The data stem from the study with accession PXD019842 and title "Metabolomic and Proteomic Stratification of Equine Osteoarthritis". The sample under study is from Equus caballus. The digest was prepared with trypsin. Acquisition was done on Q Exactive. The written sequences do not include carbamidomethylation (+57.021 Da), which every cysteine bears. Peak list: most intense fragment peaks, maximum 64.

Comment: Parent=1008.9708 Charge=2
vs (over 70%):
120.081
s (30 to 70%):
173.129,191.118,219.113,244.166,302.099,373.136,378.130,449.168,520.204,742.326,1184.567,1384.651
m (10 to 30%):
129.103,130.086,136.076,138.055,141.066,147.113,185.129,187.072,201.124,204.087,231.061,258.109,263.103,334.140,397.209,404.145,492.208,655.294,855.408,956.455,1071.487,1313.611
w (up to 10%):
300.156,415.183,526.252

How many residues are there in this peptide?
It contains 18 residues.

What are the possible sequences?
AFDDAIAELDTLSEESYK, probability 99%

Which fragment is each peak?
147.11 y1; 397.21 y3; 526.25 y4; 655.29 y5; 742.33 y6; 855.41 y7; 956.46 y8; 1071.49 y9; 1184.57 y10; 1313.61 y11; 1384.65 y12; 219.11 b2; 334.14 b3; 449.17 b4; 520.20 b5; 129.10 y1-H2O; 130.09 y1-NH3; 191.12 a2; 492.21 a5; 173.13 int. LS-CO; 185.13 int. AI; 187.07 int. DA; 201.12 int. LS; 231.06 int. DD; 263.10 int. FD; 300.16 int. DAI; 302.10 int. DDA; 378.13 int. FDD; 415.18 int. DDAI; 120.08 immonium F; 136.08 immonium Y